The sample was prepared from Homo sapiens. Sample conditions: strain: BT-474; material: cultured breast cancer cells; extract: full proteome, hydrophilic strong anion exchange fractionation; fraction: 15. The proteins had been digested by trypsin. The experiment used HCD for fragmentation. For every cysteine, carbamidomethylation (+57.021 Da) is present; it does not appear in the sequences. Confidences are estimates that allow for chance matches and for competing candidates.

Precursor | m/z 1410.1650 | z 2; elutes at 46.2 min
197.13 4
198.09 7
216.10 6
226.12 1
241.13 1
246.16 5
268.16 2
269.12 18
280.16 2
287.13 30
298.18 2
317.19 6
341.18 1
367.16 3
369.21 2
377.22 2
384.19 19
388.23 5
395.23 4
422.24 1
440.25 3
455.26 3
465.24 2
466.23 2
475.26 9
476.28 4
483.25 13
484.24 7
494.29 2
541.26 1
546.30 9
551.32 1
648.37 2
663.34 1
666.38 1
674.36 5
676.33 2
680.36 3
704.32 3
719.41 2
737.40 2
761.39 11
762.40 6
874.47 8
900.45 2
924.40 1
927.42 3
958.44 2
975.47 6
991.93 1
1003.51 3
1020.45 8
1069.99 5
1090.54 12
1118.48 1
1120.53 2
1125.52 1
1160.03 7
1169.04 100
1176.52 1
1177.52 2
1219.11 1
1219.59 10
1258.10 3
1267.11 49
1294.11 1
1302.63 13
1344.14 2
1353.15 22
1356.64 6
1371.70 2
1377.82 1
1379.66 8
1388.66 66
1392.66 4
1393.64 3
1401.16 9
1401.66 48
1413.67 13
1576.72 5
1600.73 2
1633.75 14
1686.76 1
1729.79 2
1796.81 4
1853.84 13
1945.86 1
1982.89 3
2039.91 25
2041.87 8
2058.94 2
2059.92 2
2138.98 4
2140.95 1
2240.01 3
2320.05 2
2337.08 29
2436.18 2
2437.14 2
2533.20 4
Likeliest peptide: [+43.0058]-ATAPVPTVGEGYGYGHESELSQASAAAR (firm)
Elemental formula: C120H183N35O44; Share of listed intensity explained: 79%; Bond coverage: 26 of 27; Protein match: RNA-binding protein 4 (RBM4, Q9BWF3); Location: 314-341; Protein's organism: Homo sapiens; Neutral mass: 2818.315 Da; Stretches of unproven order: A27-R28
Labelled peaks: 197.13 int PV | 198.09 b2-18 | 216.10 b2 | 246.16 y2 | 268.16 int APV | 269.12 b3-18 | 280.16 int VPT-18 | 287.13 b3 | 298.18 int VPT | 317.19 y3 | 369.21 int TAPV | 384.19 b4 | 388.23 y4 | 395.23 int PVPT | 455.26 a5 | 465.24 b5-18 | 475.26 y5 | 483.25 b5 | 484.24 int PTVGE | 494.29 int PVPTV | 541.26 int PTVGEG | 546.30 y6 | 551.32 int PVPTVG | 663.34 b7-18 | 674.36 y7 | 761.39 y8 | 874.47 y9 | 927.42 y18^2+ | 991.93 y19^2+ | 1003.51 y10 | 1020.45 y20^2+ | 1069.99 y21^2+ | 1090.54 y11 | 1160.03 y23-18^2+ | 1169.04 y23^2+ | 1219.59 y12 | 1258.10 y25-18^2+ | 1267.11 y25^2+ | 1294.11 y26-17^2+ | 1302.63 y26^2+ | 1344.14 y27-18^2+ | 1353.15 y27^2+ | 1356.64 y13 | 1401.16 p-18^2+ | 1401.66 p-17^2+ | 1413.67 y14 | 1576.72 y15 | 1600.73 b16 | 1633.75 y16 | 1729.79 b17 | 1796.81 y17 | 1853.84 y18 | 1945.86 b19 | 1982.89 y19 | 2039.91 y20 | 2058.94 b20 | 2138.98 y21 | 2240.01 y22 | 2320.05 y23-17 | 2337.08 y23 | 2533.20 y25